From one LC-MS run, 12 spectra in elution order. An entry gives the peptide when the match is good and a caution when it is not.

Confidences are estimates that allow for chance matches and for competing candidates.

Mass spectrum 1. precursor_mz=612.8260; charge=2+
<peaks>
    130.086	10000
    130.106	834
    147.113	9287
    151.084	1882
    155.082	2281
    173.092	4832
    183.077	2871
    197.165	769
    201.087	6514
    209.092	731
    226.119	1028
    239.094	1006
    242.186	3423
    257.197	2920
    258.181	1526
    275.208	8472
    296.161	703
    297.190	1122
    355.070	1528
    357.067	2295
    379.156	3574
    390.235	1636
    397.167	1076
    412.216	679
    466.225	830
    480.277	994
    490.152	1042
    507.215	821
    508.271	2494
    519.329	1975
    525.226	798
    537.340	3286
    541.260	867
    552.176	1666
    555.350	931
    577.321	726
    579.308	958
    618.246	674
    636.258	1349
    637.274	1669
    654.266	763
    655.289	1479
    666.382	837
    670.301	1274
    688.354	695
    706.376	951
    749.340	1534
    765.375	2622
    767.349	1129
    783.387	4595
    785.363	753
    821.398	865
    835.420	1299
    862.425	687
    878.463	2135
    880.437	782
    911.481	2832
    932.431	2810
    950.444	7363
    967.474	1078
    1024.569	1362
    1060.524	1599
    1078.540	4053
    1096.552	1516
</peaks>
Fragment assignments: 130.09 y1-NH3 | 147.11 y1 | 275.21 y2 | 950.44 b8 | 201.09 b2 | 173.09 a2 | 783.39 y6 | 1078.54 b9 | 242.19 internal LK | 537.34 b5-H2O | 257.20 y2-H2O | 183.08 b2-H2O | 911.48 y7 | 932.43 b8-H2O | 765.38 y6-H2O | 390.24 y3 | 1060.52 b9-H2O | 258.18 y2-NH3 | 1024.57 y8 | 835.42 b7 | 670.30 y5 | 706.38 b6 | 555.35 b5 | 296.16 b3-H2O
Likeliest peptide: EALKLEEDKK with a sodium ion in place of a proton (+21.982 Da) (unlocalised)
Confidence in the match: good

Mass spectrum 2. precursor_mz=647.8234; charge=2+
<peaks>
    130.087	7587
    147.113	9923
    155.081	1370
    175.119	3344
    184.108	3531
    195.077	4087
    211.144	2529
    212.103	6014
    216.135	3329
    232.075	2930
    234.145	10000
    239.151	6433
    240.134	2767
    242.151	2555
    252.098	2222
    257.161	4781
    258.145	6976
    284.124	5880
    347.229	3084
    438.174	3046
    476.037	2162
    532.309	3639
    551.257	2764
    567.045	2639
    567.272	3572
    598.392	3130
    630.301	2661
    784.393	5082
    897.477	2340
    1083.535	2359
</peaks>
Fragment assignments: 234.15 y2 | 147.11 y1 | 130.09 y1-NH3 | 212.10 b2 | 284.12 internal PGE | 784.39 y7 | 195.08 b2-NH3 | 532.31 y5 | 184.11 a2 | 216.14 y2-H2O | 347.23 y3 | 438.17 internal HN[+0.9840]GQ | 630.30 b6-H2O | 242.15 internal QI | 1083.54 y10 | 897.48 y8 | 252.10 b3-NH3 | 155.08 internal PG
Likeliest peptide: NPGELHN[+0.9840]GQISK
Confidence in the match: firm
Chemical formula: C54H87N17O20
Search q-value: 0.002

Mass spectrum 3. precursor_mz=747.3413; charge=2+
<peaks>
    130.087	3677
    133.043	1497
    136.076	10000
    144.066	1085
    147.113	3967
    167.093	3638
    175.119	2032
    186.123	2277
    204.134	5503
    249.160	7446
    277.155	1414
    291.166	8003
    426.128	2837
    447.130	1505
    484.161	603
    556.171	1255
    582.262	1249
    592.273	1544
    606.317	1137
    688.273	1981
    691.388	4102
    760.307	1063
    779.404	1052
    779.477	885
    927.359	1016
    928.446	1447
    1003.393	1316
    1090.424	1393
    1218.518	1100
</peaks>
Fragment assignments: 136.08 Y immonium | 291.17 y3 | 249.16 a2 | 204.13 y2 | 147.11 y1 | 130.09 y1-NH3 | 186.12 y2-H2O | 133.04 C(cam) immonium | 928.45 y8 | 277.16 b2 | 1090.42 b8 | 1003.39 b7 | 760.31 b5 | 484.16 internal C[+57.0215]EH[+57.0215]
Likeliest peptide: YIC[+57.0215]EH[+57.0215]QDSISGK
Confidence in the match: fair

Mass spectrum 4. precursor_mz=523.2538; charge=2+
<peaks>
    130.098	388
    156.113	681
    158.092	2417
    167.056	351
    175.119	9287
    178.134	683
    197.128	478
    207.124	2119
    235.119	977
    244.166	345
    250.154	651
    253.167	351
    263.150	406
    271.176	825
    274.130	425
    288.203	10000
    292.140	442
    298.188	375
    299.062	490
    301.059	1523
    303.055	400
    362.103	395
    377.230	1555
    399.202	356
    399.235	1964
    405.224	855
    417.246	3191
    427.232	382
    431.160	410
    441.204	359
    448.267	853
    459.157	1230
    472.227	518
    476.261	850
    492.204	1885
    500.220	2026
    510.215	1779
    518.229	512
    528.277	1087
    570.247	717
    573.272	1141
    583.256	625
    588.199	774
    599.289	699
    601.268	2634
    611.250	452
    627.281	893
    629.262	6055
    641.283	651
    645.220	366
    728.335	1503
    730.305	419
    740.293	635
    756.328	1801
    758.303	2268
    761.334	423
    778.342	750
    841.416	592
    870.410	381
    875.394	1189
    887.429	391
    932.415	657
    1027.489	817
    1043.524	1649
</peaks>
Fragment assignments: 288.20 y2 | 175.12 y1 | 629.26 b6 | 417.25 y3 | 601.27 a6 | 158.09 y1-NH3 | 758.30 b7 | 207.12 internal PH-CO | 399.24 y3-H2O | 377.23 a4 | 459.16 internal PHAE[+23.9581] | 875.39 y7 | 235.12 internal PH | 405.22 b4 | 448.27 a5 | 476.26 b5 | 271.18 y2-NH3 | 588.20 internal PHAE[+23.9581]E | 778.34 y6 | 570.25 y4 | 932.42 y8 | 250.15 b3-H2O | 641.28 y5 | 740.29 b7-H2O | 611.25 b6-H2O | 292.14 internal GPH | 730.31 a7 | 362.10 internal HAE[+23.9581]
Likeliest peptide: LGPHAEELR plus an aluminium ion in place of three protons (+23.958 Da), site not determined
Confidence in the match: good

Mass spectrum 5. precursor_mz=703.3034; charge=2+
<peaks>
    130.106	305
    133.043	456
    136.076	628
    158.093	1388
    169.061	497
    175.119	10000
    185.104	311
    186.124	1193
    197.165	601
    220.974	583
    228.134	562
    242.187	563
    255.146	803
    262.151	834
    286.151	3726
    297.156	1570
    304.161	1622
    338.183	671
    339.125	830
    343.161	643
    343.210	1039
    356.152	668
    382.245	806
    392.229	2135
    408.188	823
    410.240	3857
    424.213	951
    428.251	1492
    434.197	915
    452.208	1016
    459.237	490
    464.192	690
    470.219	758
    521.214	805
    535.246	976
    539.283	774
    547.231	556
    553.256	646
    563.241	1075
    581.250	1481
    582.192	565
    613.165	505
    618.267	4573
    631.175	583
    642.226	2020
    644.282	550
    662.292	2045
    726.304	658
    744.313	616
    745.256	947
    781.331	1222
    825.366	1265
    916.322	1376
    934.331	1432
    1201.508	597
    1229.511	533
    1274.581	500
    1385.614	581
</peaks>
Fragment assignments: 175.12 y1 | 286.15 y2-H2O | 662.29 y5 | 304.16 y2 | 428.25 internal GKLE | 581.25 b5 | 158.09 y1-NH3 | 186.12 internal GK | 563.24 b5-H2O | 452.21 b4 | 424.21 a4 | 434.20 b4-H2O | 339.13 b3 | 464.19 y3 | 726.30 b6-H2O | 553.26 a5 | 136.08 Y immonium | 744.31 b6 | 242.19 internal KL | 547.23 y4-H2O | 644.28 y5-H2O | 133.04 C(cam) immonium
Likeliest peptide: EGKLEYPTC[+57.0215]ER, carrying an aluminium ion in place of three protons (+23.958 Da) at an undetermined site
Confidence in the match: good

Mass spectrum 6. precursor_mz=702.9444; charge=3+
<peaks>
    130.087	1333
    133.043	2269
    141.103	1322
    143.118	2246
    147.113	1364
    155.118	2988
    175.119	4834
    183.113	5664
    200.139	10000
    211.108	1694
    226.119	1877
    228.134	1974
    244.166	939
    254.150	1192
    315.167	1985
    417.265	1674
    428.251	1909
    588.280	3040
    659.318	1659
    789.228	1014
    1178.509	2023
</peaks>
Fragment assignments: 200.14 a2 | 588.28 y5 | 133.04 C(cam) immonium | 1178.51 y11 | 315.17 y3 | 228.13 b2 | 428.25 y4 | 211.11 b2-NH3 | 659.32 y6 | 147.11 y1 | 130.09 y1-NH3
Likeliest peptide: NLDEC[+57.0215]C[+57.0215]HSEDSTAC[+57.0215]LN[-17.0265]AK
Confidence in the match: tentative

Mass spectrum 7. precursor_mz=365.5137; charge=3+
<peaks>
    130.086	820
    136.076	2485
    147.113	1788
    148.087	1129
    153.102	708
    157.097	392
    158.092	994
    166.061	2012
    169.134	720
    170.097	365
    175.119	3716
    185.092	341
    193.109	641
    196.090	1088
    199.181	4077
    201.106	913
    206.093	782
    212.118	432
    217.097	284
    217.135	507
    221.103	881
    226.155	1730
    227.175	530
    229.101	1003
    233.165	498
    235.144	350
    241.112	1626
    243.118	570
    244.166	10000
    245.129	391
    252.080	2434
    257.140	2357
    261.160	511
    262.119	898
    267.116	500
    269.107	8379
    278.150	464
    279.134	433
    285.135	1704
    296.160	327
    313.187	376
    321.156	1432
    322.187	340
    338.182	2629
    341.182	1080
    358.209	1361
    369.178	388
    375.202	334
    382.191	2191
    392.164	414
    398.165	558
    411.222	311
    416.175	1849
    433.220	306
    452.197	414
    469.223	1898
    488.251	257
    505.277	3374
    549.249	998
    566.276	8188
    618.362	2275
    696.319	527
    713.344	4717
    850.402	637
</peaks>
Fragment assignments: 566.28 y4 | 713.34 y5 | 175.12 y1 | 338.18 y2 | 136.08 Y immonium | 382.19 b3 | 469.22 y3 | 416.18 internal MHF | 321.16 y2-NH3 | 549.25 y4-NH3 | 158.09 y1-NH3 | 850.40 y6 | 696.32 y5-NH3 | 217.14 a2 | 392.16 internal PMY | 452.20 y3-NH3 | 245.13 b2
Likeliest peptide: IMHFPMYR
Confidence in the match: firm
Chemical formula: C51H75N13O10S2
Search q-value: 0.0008

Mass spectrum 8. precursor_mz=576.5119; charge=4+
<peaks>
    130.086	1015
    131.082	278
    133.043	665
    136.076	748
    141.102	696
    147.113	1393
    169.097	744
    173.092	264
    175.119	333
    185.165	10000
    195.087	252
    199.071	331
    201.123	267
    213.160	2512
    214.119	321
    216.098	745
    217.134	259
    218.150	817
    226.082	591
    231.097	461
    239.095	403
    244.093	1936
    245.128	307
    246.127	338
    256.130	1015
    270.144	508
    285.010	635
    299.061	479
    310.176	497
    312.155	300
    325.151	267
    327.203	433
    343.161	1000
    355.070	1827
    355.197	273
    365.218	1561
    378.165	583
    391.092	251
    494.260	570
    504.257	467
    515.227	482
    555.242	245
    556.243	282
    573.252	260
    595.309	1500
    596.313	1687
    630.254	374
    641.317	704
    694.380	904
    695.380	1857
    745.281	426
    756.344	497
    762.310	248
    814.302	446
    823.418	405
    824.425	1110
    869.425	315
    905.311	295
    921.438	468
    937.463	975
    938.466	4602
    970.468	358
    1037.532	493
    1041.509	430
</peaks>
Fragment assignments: 147.11 y1 | 130.09 y1-NH3 | 256.13 b2 | 136.08 Y immonium | 641.32 y5 | 133.04 C(cam) immonium | 310.18 y2 | 756.34 y6 | 515.23 b4 | 504.26 y4 | 327.20 a3 | 1041.51 y9 | 745.28 b6 | 630.25 b5 | 970.47 y8 | 869.43 y7 | 905.31 b7 | 131.08 a1 | 355.20 b3
Likeliest peptide: [+57.0215]-TPVC[+57.0215]DDC[+57.0215]IFPATIDHGHYK
Confidence in the match: fair

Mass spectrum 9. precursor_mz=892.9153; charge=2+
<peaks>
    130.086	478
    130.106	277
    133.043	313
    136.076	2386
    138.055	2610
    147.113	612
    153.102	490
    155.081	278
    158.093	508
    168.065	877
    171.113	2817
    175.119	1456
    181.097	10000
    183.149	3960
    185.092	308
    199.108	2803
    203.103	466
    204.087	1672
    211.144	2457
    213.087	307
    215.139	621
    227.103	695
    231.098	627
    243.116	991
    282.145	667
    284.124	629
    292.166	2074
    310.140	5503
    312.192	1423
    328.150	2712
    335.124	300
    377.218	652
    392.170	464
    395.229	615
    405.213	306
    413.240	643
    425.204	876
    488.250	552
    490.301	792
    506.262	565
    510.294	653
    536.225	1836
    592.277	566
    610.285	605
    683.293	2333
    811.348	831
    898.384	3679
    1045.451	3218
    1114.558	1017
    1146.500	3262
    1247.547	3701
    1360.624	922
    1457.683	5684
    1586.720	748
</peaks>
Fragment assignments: 181.10 b2-H2O | 1457.68 y13 | 310.14 b3-H2O | 183.15 internal PL-CO | 1247.55 y11 | 898.38 y8 | 1146.50 y10 | 1045.45 y9 | 171.11 a2 | 199.11 b2 | 328.15 b3 | 211.14 internal PL | 683.29 y6 | 536.23 y5 | 175.12 y1 | 312.19 internal PLT | 1360.62 y12 | 425.20 b4 | 811.35 y7 | 1586.72 y14 | 227.10 internal EP | 413.24 internal PLTT | 231.10 internal TE | 215.14 internal LT | 158.09 y1-NH3 | 203.10 internal TT | 392.17 y3 | 133.04 C(cam) immonium | 185.09 internal TT-H2O | 213.09 internal TE-H2O
Likeliest peptide: PTEPLTTFSQFGSC[+57.0215]GR
Confidence in the match: firm
Chemical formula: C77H117N21O26S
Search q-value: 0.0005

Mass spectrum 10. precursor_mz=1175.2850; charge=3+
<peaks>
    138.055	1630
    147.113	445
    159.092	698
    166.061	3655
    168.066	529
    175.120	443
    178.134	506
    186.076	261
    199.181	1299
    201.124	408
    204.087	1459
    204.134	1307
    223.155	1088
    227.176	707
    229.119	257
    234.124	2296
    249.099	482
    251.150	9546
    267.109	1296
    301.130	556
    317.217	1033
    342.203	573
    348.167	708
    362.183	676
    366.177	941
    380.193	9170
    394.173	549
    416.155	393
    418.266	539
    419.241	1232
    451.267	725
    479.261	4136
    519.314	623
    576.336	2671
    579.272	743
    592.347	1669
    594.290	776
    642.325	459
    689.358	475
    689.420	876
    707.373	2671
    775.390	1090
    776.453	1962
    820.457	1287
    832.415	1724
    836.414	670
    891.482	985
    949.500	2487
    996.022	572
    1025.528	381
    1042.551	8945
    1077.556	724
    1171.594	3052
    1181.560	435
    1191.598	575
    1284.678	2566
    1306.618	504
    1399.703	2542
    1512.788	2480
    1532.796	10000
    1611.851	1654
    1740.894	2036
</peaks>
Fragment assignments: 1532.80 y14 | 576.34 y6 | 776.45 y8 | 204.13 y2 | 317.22 y3 | 891.48 y9 | 689.42 y7 | 1077.56 y10 | 159.09 W immonium | 519.31 y5 | 1191.60 y11 | 342.20 internal LN[+0.9840]L | 418.27 y4 | 1306.62 y12 | 147.11 y1 | 201.12 y4-NH3²⁺ | 416.16 internal DNW
Likeliest peptide: EYVAQFEASALGKQLN[+0.9840]LKLLDNWDSLGTTLGK
Confidence in the match: tentative
Close rivals: EYVAQFEASALGKQLNLKLLDNWDSLGTTLGK with an M+1 precursor (speculative); EYVAQFEASALGKQ[+0.9840]LNLKLLDNWDSLGTTLGK (speculative); EYVAQ[+0.9840]FEASALGKQLNLKLLDNWDSLGTTLGK (speculative)
Either deamidation, or the instrument picked a heavier isotope.

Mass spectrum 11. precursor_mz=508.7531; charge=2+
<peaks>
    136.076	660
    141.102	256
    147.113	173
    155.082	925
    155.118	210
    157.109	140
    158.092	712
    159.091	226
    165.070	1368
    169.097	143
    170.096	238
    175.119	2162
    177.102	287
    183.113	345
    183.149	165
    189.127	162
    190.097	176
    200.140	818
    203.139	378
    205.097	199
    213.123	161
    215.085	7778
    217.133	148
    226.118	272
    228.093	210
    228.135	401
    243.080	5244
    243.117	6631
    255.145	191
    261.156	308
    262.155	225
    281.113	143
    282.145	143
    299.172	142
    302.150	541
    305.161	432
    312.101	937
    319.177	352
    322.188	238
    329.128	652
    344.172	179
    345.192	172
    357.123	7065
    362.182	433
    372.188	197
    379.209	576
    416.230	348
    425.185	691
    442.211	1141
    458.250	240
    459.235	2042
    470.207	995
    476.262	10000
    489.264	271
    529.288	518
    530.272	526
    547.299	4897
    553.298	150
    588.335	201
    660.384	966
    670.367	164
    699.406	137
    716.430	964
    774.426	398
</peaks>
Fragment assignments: 476.26 y4 | 215.09 a2 | 357.12 b3 | 243.08 b2 | 547.30 y5 | 175.12 y1 | 459.24 y4-NH3 | 442.21 a4 | 470.21 b4 | 660.38 y6 | 155.08 internal PG | 200.14 internal NL-CO | 158.09 y1-NH3 | 329.13 a3 | 379.21 y3 | 302.15 internal PGF | 530.27 y5-NH3 | 362.18 y3-NH3 | 305.16 y2-NH3 | 228.14 internal NL | 774.43 y7 | 177.10 internal GF-CO | 226.12 internal APG | 141.10 internal AP-CO | 458.25 y4-H2O | 322.19 y2 | 205.10 internal GF | 169.10 internal AP | 299.17 internal NLA | 157.11 y1-H2O
Likeliest peptide: C[+39.9949]VNLAPGFR
Confidence in the match: fair

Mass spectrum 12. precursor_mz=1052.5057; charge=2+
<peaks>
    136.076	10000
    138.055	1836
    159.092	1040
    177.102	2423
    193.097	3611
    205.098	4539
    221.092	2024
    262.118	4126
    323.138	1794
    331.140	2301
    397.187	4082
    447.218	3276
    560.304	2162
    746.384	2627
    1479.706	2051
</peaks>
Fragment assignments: 136.08 Y immonium | 205.10 b2 | 262.12 b3 | 193.10 internal GY-CO | 447.22 y4 | 746.38 y6 | 177.10 a2 | 560.30 y5 | 1479.71 y13 | 221.09 internal GY | 159.09 W immonium
Likeliest peptide: GFGYLSPTGTTEFWLGNEK
Confidence in the match: good
Chemical formula: C98H138N22O30
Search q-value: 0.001

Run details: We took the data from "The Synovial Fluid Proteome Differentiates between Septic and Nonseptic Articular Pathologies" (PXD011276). The sample was sourced from Equus caballus. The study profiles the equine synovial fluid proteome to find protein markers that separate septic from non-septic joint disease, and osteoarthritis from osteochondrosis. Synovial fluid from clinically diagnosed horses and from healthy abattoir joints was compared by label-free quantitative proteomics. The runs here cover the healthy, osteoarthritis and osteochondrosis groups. Sample details: material: synovial fluid; health: healthy; collection: post mortem, abattoir; extract: ProteoMiner low-abundance protein enrichment, on-bead tryptic digest. Cleavage enzyme: trypsin. The mass spectrometer used for acquisition was Q Exactive.